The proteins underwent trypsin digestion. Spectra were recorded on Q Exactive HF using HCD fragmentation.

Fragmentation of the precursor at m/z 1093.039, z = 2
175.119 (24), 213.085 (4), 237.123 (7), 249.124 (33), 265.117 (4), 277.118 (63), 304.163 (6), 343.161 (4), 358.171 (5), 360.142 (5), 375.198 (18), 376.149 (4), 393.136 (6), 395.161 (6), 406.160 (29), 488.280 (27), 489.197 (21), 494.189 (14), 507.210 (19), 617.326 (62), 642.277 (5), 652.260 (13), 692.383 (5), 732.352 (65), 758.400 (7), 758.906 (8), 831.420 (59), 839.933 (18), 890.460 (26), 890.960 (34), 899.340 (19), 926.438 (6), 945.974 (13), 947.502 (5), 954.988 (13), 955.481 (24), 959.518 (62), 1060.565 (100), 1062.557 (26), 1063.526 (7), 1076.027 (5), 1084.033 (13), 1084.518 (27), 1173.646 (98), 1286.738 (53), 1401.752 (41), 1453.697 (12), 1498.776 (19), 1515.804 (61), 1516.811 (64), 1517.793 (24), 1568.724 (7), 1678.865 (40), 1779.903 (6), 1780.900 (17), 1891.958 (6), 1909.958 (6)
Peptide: FEETYNDLLTKVDELAER (99%)
Matched intensity: 89%
Bonds covered: 16 of 17
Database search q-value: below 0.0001
Fragment ions:
y1 175.12
internal TY-CO 237.12
a2 249.12
internal TY 265.12
b2 277.12
y2 304.16
internal NDL 343.16
y3-NH3 358.17
internal EET 360.14
y3 375.20
b3 406.16
y4 488.28
b4-H2O 489.20
internal TYND 494.19
b4 507.21
y5 617.33
b5-H2O 652.26
y12-H2O++ 692.38
y6 732.35
y13++ 758.40
y13++ M+1 758.91
y7 831.42
y14++ 839.93
y15++ 890.46
y15++ M+1 890.96
b7 899.34
y16-H2O++ 945.97
y16++ 954.99
y8 959.52
y9 1060.57
parent-H2O++ 1084.03
parent-NH3++ 1084.52
y10 1173.65
y11 1286.74
y12 1401.75
b12 1453.70
y13-NH3 1498.78
y13 1515.80
y13 M+1 1516.81
b13 1568.72
y14 1678.87
y15 1779.90
y16-NH3 1891.96